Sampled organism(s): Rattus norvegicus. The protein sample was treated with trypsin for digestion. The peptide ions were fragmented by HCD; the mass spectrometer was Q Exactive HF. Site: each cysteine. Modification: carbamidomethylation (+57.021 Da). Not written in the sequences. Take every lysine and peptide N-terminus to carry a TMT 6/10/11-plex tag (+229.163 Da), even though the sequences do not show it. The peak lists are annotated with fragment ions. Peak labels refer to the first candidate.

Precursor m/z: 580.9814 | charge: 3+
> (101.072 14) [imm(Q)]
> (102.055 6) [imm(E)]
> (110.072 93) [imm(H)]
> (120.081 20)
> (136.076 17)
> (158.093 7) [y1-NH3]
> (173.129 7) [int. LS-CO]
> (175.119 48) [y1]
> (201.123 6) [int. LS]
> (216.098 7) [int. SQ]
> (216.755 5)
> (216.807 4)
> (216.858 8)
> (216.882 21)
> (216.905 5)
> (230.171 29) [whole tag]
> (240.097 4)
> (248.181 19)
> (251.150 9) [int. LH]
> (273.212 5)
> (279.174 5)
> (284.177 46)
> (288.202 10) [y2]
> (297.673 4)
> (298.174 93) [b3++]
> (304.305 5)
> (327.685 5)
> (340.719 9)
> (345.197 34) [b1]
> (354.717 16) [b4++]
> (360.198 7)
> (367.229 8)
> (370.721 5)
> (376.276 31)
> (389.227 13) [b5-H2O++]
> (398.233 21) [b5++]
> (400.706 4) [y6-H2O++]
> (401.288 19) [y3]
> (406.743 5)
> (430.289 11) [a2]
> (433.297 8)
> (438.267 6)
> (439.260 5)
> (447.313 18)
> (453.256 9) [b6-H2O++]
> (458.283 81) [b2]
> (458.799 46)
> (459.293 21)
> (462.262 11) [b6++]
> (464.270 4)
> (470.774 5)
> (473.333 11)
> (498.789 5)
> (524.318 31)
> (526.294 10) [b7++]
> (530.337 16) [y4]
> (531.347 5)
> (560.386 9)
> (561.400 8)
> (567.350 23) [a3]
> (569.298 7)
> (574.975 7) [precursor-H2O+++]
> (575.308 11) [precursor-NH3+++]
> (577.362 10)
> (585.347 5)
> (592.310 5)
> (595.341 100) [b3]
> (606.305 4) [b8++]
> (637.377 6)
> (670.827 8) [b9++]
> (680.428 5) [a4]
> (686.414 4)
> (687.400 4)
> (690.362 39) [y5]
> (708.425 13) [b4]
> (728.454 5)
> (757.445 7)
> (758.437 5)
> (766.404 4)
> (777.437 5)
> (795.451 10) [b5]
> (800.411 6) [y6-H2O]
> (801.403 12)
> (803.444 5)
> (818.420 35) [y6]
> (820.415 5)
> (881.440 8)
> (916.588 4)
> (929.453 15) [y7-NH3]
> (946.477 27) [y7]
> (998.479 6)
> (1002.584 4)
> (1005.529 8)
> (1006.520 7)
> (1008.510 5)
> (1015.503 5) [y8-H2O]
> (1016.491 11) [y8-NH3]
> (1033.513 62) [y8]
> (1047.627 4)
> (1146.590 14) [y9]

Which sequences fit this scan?
DLHLSQQCELLR (99%)